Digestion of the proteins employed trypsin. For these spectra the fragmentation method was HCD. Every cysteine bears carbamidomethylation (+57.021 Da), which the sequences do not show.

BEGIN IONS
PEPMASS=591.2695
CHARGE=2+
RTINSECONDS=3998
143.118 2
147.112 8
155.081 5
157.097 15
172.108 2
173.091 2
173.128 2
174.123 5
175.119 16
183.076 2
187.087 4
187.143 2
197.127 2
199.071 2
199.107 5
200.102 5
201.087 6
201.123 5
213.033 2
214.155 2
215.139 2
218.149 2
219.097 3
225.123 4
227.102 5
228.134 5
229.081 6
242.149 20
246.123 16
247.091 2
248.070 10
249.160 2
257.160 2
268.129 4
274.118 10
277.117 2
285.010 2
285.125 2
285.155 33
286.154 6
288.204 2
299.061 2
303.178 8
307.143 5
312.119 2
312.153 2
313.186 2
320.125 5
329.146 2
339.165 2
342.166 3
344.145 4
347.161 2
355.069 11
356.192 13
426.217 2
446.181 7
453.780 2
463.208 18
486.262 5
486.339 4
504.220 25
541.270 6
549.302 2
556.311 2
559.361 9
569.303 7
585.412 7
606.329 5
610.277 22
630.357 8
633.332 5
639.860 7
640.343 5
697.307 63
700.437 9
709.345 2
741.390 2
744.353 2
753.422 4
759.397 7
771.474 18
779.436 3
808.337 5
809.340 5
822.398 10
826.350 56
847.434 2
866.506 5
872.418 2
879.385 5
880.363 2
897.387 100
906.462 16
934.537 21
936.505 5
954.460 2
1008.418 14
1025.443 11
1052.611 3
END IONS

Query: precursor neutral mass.
1180.524 Da, i.e. (m/z − 1.00728) × 2.

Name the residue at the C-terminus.
The residue is arginine (R).

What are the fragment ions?
175.119 = y1, 303.178 = y2, 463.208 = y3, 610.277 = y4, 697.307 = y5, 826.350 = y6, 897.387 = y7, 1025.443 = y8, 157.097 = b1, 285.155 = b2, 356.192 = b3, 286.154 = y2-NH3, 446.181 = y3-NH3, 808.337 = y6-H2O, 879.385 = y7-H2O, 880.363 = y7-NH3, 1008.418 = y8-NH3, 504.220 = y8-H2O++, 268.129 = b2-NH3, 339.165 = b3-NH3, 257.160 = a2, 172.108 = internal-QA-CO, 173.091 = internal-AE-CO, 183.076 = internal-AE-H2O, 200.102 = internal-QA, 201.087 = internal-AE, 329.146 = internal-QAE

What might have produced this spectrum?
- [+43.0058]-LQAESFCQR 0.99

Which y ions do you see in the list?
y1, y2, y3, y4, y5, y6, y7 and y8.

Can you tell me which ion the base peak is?
That's y7 at m/z 897.387, in other words the last 7 residues (AESFCQR), charge 1+.

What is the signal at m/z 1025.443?
You are looking at y8 at m/z 1025.443, which corresponds to the last 8 residues (QAESFCQR), charge 1+.